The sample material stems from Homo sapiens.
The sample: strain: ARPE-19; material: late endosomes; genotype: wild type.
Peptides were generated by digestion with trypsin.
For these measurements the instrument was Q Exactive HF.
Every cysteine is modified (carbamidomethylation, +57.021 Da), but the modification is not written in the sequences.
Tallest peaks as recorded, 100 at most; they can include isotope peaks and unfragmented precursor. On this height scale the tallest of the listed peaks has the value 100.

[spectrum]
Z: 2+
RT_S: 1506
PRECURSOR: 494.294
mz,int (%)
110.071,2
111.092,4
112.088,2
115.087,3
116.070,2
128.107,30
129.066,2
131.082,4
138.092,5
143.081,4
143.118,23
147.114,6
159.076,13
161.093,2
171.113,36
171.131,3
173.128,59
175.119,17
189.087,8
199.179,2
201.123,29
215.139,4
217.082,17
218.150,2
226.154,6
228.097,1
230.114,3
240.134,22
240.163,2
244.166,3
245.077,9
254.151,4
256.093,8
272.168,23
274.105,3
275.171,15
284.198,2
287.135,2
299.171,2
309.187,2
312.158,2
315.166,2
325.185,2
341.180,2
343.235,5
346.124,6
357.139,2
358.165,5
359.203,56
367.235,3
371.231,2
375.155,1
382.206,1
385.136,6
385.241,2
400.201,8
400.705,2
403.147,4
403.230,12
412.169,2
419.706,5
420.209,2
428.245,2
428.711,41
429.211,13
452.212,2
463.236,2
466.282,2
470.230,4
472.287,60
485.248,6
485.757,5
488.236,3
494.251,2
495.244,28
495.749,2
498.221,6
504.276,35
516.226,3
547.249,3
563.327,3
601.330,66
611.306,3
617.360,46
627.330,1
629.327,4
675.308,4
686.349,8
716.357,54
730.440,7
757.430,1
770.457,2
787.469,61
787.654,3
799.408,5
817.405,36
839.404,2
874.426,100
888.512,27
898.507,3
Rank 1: VTGIITQGAK
Reliability: 99%
PTMs: none
Chemical formula: C43H78N12O14
Backbone bonds with an ion: 9 of 9
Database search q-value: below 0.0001
Protein's organism: Homo sapiens
Residues the ladder does not order: none
What each peak is: 147.11 y1; 218.15 y2; 275.17 y3; 403.23 y4; 504.28 y5; 617.36 y6; 309.19 y6 2+; 730.44 y7; 787.47 y8; 888.51 y9; 201.12 b2; 371.23 b4; 240.13 b3-H2O; 173.13 a2; 343.24 a4; 284.20 GII internal; 287.14 TQG internal
Probably mixed in: LGTDEISPR, charge 2, m/z 494.26; its peaks: 171.11 b2; 175.12 y1; 359.20 y3; 472.29 y4; 516.23 b5; 601.33 y5; 716.36 y6; 817.41 y7; 874.43 y8